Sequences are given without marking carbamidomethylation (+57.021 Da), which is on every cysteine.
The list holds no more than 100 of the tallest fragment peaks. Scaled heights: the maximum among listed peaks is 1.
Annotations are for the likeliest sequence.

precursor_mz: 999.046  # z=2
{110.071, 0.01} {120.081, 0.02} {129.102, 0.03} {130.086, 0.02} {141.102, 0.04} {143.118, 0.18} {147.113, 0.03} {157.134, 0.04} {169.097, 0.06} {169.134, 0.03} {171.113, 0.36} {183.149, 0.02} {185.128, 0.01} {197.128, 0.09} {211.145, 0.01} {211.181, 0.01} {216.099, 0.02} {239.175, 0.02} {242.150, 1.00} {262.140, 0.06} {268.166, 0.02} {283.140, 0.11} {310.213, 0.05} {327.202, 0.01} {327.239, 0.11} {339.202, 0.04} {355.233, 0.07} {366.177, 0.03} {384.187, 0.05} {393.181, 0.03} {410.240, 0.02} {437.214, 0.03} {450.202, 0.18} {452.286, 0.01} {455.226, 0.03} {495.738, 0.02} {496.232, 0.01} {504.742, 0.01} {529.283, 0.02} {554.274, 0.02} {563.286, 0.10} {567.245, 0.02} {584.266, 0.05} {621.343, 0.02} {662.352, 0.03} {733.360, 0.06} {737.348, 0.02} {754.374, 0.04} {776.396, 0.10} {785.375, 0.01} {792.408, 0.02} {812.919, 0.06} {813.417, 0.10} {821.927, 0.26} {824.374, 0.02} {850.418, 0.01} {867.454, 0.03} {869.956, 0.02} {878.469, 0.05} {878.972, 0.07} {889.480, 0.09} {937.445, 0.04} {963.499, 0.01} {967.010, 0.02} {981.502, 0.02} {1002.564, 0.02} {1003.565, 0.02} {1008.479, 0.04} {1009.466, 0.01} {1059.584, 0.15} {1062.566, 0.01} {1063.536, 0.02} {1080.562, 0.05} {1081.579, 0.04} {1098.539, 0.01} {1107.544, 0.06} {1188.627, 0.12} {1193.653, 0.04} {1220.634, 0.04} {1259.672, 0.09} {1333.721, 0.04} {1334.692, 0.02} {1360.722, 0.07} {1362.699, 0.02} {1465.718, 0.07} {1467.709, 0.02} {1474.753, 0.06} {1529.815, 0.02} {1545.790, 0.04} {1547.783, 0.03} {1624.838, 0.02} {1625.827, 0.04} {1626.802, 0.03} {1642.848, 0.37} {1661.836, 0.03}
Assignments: y1 147.113 | y2 262.140 | y3 393.181 | y4 450.202 | y5 563.286 | y6 662.352 | y7 776.396 | y8 889.480 | y9 1002.564 | y10 1059.584 | y11 1188.627 | y12 1259.672 | y13 1360.722 | y14 1474.753 | y15 1545.790 | y16 1642.848 | y16^2 821.927 | y17^2 878.469 | b2 171.113 | b3 242.150 | b4 355.233 | b5 452.286 | y1-18 129.102 | y1-17 130.086 | y16-18 1624.838 | y16-17 1625.827 | y16-18^2 812.919 | y16-17^2 813.417 | y17-17^2 869.956 | a2 143.118 | a4 327.239 | int(PA-28) 141.102 | int(IA-28) 157.134 | int(PA) 169.097 | int(LP-28) 183.149 | int(IA) 185.128 | int(LP) 211.145 | int(NT) 216.099 | int(PAN) 283.140 | int(LNV) 327.202 | int(PANT) 384.187 | int(PANTA) 455.226 | int(PANTAE) 584.266 | y17^2 13C 878.972 | y9 13C 1003.565
Best hit: GIALPANTAEGLLNVIGMDK (99%)
Monoisotopic mass: 1996.0663 Da | Share of listed intensity explained: 76% | Bond coverage: 18 of 19 | Protein match: Adenosine deaminase (ADA, P00813) | Position in protein: 35-54 | Neutral mass: 1996.077 Da | Order not shown by the fragments: G1-I2

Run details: Taxon: Homo sapiens. The protein sample was treated with trypsin for digestion. Dissociation method: HCD.